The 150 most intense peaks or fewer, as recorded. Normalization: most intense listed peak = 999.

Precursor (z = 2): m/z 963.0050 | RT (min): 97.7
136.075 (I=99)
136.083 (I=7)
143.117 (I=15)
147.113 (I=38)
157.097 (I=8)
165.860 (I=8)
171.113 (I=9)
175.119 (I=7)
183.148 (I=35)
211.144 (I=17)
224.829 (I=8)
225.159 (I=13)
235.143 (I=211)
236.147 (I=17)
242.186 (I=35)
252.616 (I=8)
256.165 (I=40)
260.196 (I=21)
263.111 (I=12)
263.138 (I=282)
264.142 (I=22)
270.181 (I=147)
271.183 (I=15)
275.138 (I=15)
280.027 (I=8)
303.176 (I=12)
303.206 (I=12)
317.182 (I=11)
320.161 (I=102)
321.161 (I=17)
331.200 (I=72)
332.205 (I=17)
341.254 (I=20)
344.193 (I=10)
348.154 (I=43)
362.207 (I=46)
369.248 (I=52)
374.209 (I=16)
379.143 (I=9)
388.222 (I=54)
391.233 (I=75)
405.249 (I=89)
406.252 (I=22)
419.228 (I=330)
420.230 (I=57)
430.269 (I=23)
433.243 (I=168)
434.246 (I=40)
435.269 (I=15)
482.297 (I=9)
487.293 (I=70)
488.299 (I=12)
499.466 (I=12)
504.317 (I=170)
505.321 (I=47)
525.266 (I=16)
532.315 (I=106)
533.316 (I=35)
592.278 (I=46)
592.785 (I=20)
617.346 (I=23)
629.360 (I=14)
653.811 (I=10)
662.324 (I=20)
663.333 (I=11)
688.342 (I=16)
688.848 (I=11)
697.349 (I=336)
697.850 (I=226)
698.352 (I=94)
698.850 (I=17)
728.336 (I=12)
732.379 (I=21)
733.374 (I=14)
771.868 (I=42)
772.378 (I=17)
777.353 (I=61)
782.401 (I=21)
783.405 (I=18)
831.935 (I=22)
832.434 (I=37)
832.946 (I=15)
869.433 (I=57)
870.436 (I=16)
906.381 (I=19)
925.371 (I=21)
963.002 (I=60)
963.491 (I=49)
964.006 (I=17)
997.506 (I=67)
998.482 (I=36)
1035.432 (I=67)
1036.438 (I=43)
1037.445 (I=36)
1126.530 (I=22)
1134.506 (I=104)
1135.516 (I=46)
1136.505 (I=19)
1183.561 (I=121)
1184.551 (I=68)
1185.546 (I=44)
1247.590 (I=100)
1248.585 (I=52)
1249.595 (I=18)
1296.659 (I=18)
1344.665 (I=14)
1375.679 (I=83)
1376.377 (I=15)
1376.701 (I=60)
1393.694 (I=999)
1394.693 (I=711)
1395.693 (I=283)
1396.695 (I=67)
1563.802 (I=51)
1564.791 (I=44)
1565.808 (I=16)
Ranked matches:
1. VYVGIPIGEGAHDEEVLK	confident, 99%
Formula: C87H137N21O28
Calculated monoisotopic mass: 1923.9942 Da
Precursor mass error: +0.7 ppm
Matched intensity: 76%
Cleavages seen: 13 of 17
Protein's organism: Homo sapiens
Measured neutral mass: 1923.995 Da
Marked peaks: {"136.075": "Imm-Y", "143.117": "internal GI-28", "147.113": "y1", "157.097": "internal VG", "171.113": "internal GI", "183.148": "internal IP-28", "211.144": "internal IP", "235.143": "a2", "236.147": "a2 isotope", "242.186": "y2-18", "260.196": "y2", "263.138": "b2", "264.142": "b2 isotope", "270.181": "internal VGI", "271.183": "internal VGI isotope", "320.161": "internal YVG", "321.161": "internal YVG isotope", "341.254": "y3-18", "344.193": "b3-18", "362.207": "b3", "391.233": "a4", "419.228": "b4", "420.230": "b4 isotope", "433.243": "internal YVGI", "434.246": "internal YVGI isotope", "504.317": "a5", "505.321": "a5 isotope", "525.266": "internal PIGEGA", "532.315": "b5", "533.316": "b5 isotope", "592.278": "y11^2+", "592.785": "y11^2+ isotope", "617.346": "y5", "629.360": "b6", "688.342": "y13-18^2+", "688.848": "y13-18^2+ isotope", "697.349": "y13^2+", "697.850": "y13^2+ isotope", "698.352": "y13^2+ 2nd isotope", "698.850": "y13^2+ 3rd isotope", "732.379": "y6", "782.401": "y15^2+", "831.935": "y16^2+", "832.434": "y16^2+ isotope", "869.433": "y7", "870.436": "y7 isotope", "963.002": "prec^2+", "997.506": "y9", "1126.530": "y10", "1183.561": "y11", "1296.659": "y12", "1375.679": "y13-18", "1393.694": "y13", "1394.693": "y13 isotope", "1395.693": "y13 2nd isotope", "1396.695": "y13 3rd isotope", "1563.802": "y15"}

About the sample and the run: Sample origin: Homo sapiens. Sample conditions: strain: K562; treatment: none (nuclear proteome); extract: nuclear extract, FASP digest; method: label-free, SAX fractionation; fraction: SAX pH 4. MS2 fragmentation method: HCD.